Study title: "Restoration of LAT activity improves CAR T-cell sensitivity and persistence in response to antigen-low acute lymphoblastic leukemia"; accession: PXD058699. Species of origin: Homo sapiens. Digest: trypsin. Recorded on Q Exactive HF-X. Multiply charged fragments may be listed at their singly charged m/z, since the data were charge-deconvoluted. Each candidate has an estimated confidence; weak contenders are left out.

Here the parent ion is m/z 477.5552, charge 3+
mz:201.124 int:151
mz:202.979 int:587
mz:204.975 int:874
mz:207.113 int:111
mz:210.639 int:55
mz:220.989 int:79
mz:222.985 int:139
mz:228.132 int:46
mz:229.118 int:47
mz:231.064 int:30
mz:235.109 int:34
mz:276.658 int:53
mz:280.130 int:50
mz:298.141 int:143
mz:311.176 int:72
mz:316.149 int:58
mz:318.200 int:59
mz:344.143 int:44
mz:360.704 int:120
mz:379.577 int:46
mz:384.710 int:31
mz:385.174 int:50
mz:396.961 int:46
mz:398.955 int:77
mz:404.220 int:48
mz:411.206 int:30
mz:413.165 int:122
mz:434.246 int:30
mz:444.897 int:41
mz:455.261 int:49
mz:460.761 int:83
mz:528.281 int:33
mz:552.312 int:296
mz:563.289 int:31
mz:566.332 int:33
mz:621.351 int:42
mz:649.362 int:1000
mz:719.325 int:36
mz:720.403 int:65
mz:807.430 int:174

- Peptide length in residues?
  The peptide has 12 residues.

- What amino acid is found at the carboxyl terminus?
  Arginine, R.

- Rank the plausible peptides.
  S(+79.97)LDDLSAPPHHR(+6.02)
ID confidence: 99%
Close rivals: -

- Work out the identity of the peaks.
  649.362 y(5)
552.312 y(4)
807.430 y(7)
201.124 LS internal
298.141 b(3)-H3PO4
413.165 b(4)-H3PO4
360.704 y(6)^2
460.761 y(8)^2
720.403 y(6)
318.200 y(2)
316.149 DLS internal
276.658 y(4)^2
455.261 y(3)
404.220 y(7)^2
229.118 LD internal
228.132 y(3)^2
344.143 LDD internal
444.897 prec-H3PO4^3
231.064 DD internal